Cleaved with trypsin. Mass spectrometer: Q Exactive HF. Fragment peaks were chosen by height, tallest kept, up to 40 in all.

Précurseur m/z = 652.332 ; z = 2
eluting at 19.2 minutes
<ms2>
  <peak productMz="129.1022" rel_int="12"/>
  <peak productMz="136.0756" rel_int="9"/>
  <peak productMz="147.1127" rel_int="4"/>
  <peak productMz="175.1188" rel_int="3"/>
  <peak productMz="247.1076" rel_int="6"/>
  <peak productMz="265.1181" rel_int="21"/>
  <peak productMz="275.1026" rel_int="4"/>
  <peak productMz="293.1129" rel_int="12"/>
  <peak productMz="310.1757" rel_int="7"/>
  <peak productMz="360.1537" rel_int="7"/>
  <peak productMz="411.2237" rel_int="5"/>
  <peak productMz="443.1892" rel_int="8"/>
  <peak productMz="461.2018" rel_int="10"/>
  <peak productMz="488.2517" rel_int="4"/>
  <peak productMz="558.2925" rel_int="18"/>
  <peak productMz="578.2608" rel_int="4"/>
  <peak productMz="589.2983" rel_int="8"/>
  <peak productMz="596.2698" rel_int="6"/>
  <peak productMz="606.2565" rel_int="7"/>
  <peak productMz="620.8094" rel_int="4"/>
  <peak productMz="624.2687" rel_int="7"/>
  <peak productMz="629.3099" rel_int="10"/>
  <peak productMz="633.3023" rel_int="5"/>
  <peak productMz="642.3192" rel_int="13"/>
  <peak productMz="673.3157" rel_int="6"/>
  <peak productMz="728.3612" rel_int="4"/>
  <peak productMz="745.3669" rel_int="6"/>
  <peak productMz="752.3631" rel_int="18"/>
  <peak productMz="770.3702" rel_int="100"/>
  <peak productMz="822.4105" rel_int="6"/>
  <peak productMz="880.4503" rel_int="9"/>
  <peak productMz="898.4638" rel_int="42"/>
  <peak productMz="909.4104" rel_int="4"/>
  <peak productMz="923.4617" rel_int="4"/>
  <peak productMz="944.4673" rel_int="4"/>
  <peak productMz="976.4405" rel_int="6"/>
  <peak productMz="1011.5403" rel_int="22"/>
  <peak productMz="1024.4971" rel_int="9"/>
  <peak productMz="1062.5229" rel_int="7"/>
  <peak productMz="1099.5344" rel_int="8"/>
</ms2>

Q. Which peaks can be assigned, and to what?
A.
147.11,y1+ +K
310.18,y2+ +Y
411.22,y3+ +T
558.29,y4+ +F
673.32,y5+ +D
770.37,y6+ +P
898.46,y7+ +K
1011.54,y8+ +I
293.11,b2+ +EY
129.10,y1-H2O+
752.36,y6-H2O+
880.45,y7-H2O+
275.10,b2-H2O+
728.36,b6-H2O+
265.12,a2+
360.15,internal PDF
461.20,internal PDFT
488.25,internal KPDF
624.27,internal PDFTY
136.08,Imm-Y

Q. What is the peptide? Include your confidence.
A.
1. EYIKPDFTYK, probability 0.99

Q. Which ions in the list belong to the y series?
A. y1, y2, y3, y4, y5, y6, y7 and y8.